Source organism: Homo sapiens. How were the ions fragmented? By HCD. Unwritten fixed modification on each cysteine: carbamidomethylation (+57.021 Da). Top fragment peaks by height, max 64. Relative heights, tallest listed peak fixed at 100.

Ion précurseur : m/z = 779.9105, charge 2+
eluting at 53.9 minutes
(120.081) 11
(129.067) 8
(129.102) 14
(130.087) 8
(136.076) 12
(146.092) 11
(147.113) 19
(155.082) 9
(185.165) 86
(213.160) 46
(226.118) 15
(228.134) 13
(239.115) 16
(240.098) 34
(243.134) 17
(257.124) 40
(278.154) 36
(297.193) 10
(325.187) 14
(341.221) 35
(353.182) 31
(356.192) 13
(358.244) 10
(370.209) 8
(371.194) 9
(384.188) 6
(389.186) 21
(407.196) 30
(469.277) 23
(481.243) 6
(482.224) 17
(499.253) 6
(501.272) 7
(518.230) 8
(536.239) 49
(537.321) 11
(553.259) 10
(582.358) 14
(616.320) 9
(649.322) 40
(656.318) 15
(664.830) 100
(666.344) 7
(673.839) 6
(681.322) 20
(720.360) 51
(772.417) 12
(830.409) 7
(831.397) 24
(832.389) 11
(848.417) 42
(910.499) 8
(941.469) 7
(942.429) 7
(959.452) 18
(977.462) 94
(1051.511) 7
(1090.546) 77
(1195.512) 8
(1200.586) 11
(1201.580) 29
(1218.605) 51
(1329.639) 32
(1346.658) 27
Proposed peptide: LVQQLEQALEEMK, probability 0.99
Elemental formula: C67H115N17O23S
Matched intensity: 79%
Cleavages seen: 11 of 12
Protein: COMM domain-containing protein 2 (COMMD2, Q86X83)
Residues: 175-187
Taxon: Homo sapiens
Observed mass: 1557.806 Da
Identified fragments: 129.102 y1-18; 130.087 y1-17; 147.113 y1; 185.165 a2; 213.160 b2; 228.134 internal VQ; 243.134 internal LE; 257.124 internal QQ; 278.154 y2; 341.221 b3; 353.182 internal QLE-18; 356.192 internal VQQ; 370.209 internal QQL; 371.194 internal QLE; 389.186 y3-18; 407.196 y3; 469.277 b4; 499.253 internal QQLE; 518.230 y4-18; 536.239 y4; 582.358 b5; 649.322 y5; 664.830 y11-18(2+); 673.839 y11(2+); 720.360 y6; 830.409 y7-18; 831.397 y7-17; 848.417 y7; 910.499 b8; 959.452 y8-18; 977.462 y8; 1090.546 y9; 1200.586 y10-18; 1201.580 y10-17; 1218.605 y10; 1329.639 y11-17; 1346.658 y11